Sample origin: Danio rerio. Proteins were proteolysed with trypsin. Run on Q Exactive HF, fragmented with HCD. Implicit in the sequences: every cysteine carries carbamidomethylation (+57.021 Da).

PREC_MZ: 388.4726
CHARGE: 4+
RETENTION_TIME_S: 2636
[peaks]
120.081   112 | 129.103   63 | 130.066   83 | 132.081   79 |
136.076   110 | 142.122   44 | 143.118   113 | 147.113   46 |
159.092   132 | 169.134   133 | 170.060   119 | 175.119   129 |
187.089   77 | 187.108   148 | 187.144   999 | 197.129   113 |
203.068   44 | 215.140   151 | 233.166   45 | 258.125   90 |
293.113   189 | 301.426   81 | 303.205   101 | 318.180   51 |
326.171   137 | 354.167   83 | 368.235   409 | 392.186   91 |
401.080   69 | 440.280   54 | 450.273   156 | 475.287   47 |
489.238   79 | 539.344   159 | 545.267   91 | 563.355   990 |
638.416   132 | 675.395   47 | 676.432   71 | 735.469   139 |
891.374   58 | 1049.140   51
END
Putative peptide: YEVPIDVPVVHKR (confidence 0.99)
Molecular formula: C72H115N19O19 | Theoretical neutral mass: 1549.8617 Da | Error: -0.2 ppm | Share of listed intensity explained: 25% | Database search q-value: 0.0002 | Protein: Lysosomal alpha-glucosidase isoform X1 (gaa2, A0A8M3AXU8) | Location: 223-235 | Order not fixed by the main ion series: Y1-E2, D6-V7, H11-K12
Peak identities:
136.08	immonium Y
175.12	y1+
293.11	b2+
368.24	y6++
392.19	b3+
440.28	y3+
475.29	y8++
489.24	b4+
539.34	y4+
638.42	y5+
735.47	y6+